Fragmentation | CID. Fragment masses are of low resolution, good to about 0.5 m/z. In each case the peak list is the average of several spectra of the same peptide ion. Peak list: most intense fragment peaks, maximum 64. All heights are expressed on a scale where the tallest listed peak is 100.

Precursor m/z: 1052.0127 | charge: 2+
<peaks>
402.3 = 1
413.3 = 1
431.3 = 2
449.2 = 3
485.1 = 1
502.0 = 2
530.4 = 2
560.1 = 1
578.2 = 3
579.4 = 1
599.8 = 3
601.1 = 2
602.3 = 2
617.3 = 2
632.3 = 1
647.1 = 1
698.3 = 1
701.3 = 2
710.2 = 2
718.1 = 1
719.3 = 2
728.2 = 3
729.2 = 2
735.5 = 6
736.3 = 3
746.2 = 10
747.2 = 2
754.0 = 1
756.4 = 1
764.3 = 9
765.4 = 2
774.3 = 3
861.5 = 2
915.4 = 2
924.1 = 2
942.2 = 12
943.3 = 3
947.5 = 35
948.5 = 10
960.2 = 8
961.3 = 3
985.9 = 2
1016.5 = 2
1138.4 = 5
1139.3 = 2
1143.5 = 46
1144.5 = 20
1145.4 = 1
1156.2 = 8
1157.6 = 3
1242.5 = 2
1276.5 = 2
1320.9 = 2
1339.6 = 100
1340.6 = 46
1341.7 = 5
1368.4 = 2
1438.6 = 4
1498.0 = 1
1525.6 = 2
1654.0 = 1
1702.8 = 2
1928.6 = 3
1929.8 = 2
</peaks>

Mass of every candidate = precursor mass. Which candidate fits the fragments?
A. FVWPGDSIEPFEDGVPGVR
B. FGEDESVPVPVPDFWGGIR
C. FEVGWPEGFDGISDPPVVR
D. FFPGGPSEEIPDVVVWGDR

B = FGEDESVPVPVPDFWGGIR. Matches among the b and y ions: 4 for A, 16 for B, 2 for C and 5 for D.

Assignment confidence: 99%
Peak annotations: 449.2 [b4], 578.2 [b5], 735.5 [y6], 746.2 [b7-H2O], 747.2 [b7-H2O M+1], 764.3 [b7], 765.4 [b7 M+1], 942.2 [b9-H2O], 943.3 [b9-H2O M+1], 947.5 [y8], 948.5 [y8 M+1], 960.2 [b9], 961.3 [b9 M+1], 1138.4 [b11-H2O], 1139.3 [b11-H2O M+1], 1143.5 [y10], 1144.5 [y10 M+1], 1156.2 [b11], 1242.5 [y11], 1339.6 [y12], 1340.6 [y12 M+1], 1438.6 [y13], 1928.6 [b18]